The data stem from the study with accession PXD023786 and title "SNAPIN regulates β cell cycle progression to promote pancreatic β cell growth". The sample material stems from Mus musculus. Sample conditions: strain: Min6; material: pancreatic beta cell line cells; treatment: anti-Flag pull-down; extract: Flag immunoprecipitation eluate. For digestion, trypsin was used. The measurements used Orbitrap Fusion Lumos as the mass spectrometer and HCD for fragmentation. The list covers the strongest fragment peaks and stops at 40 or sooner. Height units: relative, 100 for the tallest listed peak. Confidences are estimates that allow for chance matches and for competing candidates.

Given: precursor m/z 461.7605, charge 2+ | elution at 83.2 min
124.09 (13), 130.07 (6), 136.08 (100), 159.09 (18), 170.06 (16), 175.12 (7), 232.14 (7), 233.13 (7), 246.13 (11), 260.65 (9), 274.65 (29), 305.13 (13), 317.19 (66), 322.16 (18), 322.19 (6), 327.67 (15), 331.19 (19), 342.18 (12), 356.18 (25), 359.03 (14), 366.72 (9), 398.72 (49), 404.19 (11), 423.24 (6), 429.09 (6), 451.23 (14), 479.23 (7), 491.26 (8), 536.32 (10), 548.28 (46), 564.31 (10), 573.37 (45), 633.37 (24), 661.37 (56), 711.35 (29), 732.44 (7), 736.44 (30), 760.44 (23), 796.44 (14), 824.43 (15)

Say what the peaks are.
y1 175.12, y5 573.37, y6 736.44, a2 322.16, imm. Y 136.08, imm. W 159.09

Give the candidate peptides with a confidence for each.
WYLTLAR
Confidence: fairly confident, 95%

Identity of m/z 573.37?
You are looking at y5 at m/z 573.37, which corresponds to the last 5 residues (LTLAR), charge 1+.